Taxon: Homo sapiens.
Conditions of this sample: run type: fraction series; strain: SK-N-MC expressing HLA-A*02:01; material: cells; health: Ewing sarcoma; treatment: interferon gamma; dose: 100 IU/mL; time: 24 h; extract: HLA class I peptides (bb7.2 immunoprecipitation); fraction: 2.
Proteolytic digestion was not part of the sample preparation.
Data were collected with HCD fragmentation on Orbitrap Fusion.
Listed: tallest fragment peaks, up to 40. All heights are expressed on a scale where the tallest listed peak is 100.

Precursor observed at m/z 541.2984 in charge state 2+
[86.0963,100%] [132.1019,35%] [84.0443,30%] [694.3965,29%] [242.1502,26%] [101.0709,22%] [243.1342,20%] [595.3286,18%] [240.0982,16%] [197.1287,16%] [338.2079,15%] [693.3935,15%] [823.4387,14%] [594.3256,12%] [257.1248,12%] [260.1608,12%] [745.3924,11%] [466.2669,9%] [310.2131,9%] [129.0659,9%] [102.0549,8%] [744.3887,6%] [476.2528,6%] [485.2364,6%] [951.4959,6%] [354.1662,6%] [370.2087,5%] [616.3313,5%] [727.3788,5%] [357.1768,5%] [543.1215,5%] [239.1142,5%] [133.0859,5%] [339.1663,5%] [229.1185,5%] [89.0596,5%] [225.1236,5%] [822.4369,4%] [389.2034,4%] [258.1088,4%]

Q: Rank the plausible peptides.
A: (pyro)-QLIQQVEQL - very strong

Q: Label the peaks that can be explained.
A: imm(L/I) 86.10, y1 132.10, a1 84.04, y2-H2O 242.15, imm(Q) 101.07, y2-NH3 243.13, internal EQ-H2O 240.10, a2 197.13, b3 338.21, b6 693.39, b5 594.33, internal QQ 257.12, y2 260.16, b4 466.27, a3 310.21, imm(E) 102.05, y6 744.39, internal QQVE 485.24, internal IQQ 370.21, y5 616.33, internal QVE 357.18, internal QVE-H2O 339.17, internal VE 229.12, b2 225.12, b7 822.44, y3 389.20, internal EQ 258.11

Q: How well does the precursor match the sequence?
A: From the calculated m/z, 541.2980, an error of +0.7 ppm follows.